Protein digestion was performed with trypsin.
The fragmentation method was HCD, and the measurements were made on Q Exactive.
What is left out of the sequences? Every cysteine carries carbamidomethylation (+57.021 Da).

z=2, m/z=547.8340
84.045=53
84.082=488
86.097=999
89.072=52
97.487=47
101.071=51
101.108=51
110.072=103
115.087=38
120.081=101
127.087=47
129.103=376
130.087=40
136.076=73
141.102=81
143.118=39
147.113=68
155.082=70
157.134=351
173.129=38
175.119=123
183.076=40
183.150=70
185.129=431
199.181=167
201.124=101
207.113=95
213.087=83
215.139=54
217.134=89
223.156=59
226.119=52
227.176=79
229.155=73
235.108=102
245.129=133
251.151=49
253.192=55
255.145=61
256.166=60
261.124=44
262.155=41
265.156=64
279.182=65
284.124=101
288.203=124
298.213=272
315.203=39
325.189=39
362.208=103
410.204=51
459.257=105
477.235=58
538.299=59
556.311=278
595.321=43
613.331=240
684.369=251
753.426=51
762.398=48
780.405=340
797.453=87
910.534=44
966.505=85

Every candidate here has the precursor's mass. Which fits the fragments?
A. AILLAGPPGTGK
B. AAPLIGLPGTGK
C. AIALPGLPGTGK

AILLAGPPGTGK, labeled A. Count of matched b and y ions: 10 for A, 3 for B and 6 for C.

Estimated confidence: very high
Labelled peaks: 84.082 immonium K-NH3, 86.097 immonium L/I, 101.108 immonium K, 127.087 internal-GP-CO, 129.103 y1-H2O, 130.087 y1-NH3, 147.113 y1, 155.082 internal-GP, 157.134 a2, 185.129 b2, 199.181 internal-IL-CO, 226.119 internal-AGP, 227.176 internal-IL, 298.213 b3, 362.208 y4, 410.204 internal-PPGTG, 459.257 y5, 538.299 y6-H2O, 556.311 y6, 595.321 y7-H2O, 613.331 y7, 684.369 y8, 797.453 y9, 910.534 y10